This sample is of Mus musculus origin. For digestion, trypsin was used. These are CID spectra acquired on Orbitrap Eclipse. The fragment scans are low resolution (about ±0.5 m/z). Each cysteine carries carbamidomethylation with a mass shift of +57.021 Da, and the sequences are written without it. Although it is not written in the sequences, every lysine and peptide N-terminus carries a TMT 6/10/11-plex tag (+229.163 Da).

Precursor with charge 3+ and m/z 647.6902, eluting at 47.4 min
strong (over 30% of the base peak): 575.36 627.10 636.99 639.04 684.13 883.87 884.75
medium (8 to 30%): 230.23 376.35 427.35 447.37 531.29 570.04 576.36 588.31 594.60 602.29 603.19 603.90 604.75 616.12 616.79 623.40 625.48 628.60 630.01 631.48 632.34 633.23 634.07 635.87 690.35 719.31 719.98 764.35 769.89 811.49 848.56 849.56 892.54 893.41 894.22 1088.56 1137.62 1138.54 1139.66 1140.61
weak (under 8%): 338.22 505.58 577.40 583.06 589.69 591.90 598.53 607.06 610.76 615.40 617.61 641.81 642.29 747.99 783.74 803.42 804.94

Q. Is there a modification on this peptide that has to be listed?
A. No, none to report.

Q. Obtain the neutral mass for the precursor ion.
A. 1940.049 Da, the result of (m/z minus 1.00728) times 3.

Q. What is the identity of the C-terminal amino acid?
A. The residue is arginine (R).

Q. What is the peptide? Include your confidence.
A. LQRPEGVEIDATLDR, 0.98

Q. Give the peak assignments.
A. 427.35 b5++ | 505.58 b7++ | 570.04 b8++ | 575.36 y5+ | 576.36 y5+ isotope | 641.81 parent-H2O+++ | 684.13 b10++ | 690.35 y6+ | 719.31 b11++ | 769.89 b12++ | 803.42 y7+ | 883.87 b14++ | 892.54 b6-H2O+ | 893.41 b6-NH3+ | 1088.56 y10+ | 1138.54 b8+

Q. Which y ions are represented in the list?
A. y5, y6, y7 and y10.